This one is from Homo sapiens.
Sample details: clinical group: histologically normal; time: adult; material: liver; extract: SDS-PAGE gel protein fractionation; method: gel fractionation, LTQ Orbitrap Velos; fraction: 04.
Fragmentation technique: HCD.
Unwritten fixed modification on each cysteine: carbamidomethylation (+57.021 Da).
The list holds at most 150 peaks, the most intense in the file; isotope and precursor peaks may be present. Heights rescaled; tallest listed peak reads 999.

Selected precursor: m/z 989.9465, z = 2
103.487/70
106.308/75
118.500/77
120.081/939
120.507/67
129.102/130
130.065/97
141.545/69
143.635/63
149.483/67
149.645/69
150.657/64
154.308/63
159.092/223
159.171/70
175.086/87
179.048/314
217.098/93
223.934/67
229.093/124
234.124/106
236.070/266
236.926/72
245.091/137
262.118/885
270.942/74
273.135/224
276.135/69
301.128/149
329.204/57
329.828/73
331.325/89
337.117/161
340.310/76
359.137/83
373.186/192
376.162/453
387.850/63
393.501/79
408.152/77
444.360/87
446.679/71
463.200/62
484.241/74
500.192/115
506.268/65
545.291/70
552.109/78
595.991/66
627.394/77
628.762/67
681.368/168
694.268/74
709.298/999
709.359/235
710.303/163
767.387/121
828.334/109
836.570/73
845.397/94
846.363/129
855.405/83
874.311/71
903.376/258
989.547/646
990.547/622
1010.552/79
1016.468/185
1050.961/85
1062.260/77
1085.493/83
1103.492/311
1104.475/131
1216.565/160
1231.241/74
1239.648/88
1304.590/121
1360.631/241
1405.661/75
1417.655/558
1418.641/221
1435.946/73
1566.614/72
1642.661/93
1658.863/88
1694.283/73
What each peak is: 179.048 -> y1, 236.070 -> y2, 337.117 -> y3, 408.152 -> y4, 709.298 -> y7, 846.363 -> y8, 903.376 -> y9, 1016.468 -> y10, 1103.492 -> y11, 1360.631 -> y14, 1417.655 -> y15, 262.118 -> b2, 376.162 -> b3, 245.091 -> b2-NH3, 359.137 -> b3-NH3, 234.124 -> a2, 229.093 -> NN internal, 273.135 -> NW-CO internal, 276.135 -> FGA internal, 301.128 -> NW internal, 373.186 -> PFGA internal, 120.081 -> Imm-F, 159.092 -> Imm-W, 710.303 -> y7 isotope
Matches:
1. FNNWGGSLSLGHPFGATGC - 99%
Formula: C88H123N25O26S
Error: -0.4 ppm
Intensity explained: 53%
Backbone bonds with an ion: 13 of 18